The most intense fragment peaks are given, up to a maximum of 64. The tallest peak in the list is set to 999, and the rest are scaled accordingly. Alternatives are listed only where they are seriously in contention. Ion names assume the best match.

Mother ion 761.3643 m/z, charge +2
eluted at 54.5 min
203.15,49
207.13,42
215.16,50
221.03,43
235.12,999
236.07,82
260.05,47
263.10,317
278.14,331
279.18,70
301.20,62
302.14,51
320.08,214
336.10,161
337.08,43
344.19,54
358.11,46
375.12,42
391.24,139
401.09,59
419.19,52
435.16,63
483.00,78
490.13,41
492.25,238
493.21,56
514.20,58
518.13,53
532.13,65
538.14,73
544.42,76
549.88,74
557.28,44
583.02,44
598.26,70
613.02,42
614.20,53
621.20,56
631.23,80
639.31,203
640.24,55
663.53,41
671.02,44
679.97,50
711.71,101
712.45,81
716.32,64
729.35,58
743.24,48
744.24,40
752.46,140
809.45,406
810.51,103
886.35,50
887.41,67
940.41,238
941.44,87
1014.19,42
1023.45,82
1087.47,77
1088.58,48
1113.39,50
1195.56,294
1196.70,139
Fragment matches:
278.14  y2 +MK
391.24  y3 +I
492.25  y4 +T
639.31  y5 +F
752.46  y6 +L
809.45  y7 +G
940.41  y8 +M
1087.47  y9 +M[Oxidation]
544.42  y9++
711.71  y12++ +YGD
263.10  b2 +VY
320.08  b3 +G
435.16  b4 +D
260.05  y2-H2O
1113.39  b10-H2O
235.12  a2
493.21  y4 iso1
640.24  y5 iso1
810.51  y7 iso1
941.44  y8 iso1
1088.58  y9 iso1
Suggested sequence: VYGDM[Oxidation]MGLFTIMK (fairly confident, 90%) or VYGDMM[Oxidation]GLFTIMK (doubtful, 10%)
Same sequence; the site is what is uncertain.
Modified residues: oxidation on M5
Elemental formula: C68H108N14O19S3
Theoretical neutral mass: 1520.7077 Da
Precursor mass error: +4.1 ppm
Share of listed intensity explained: 58%
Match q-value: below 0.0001
Protein: Argininosuccinate lyase (argH, O34858)
Protein positions: 299-311
Neutral mass: 1520.714 Da
Order not fixed by the main ion series: M12-K13

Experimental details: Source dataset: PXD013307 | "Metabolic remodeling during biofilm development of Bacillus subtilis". Species of origin: Bacillus subtilis subsp. subtilis NCIB 3610 = ATCC 6051 = DSM 10. The sample: strain: NCIB 3610; material: pellicle biofilm cells; time: 32 h. The proteins underwent trypsin digestion. The spectra were recorded with HCD fragmentation. MS2 resolution: low (0.5 m/z tolerance).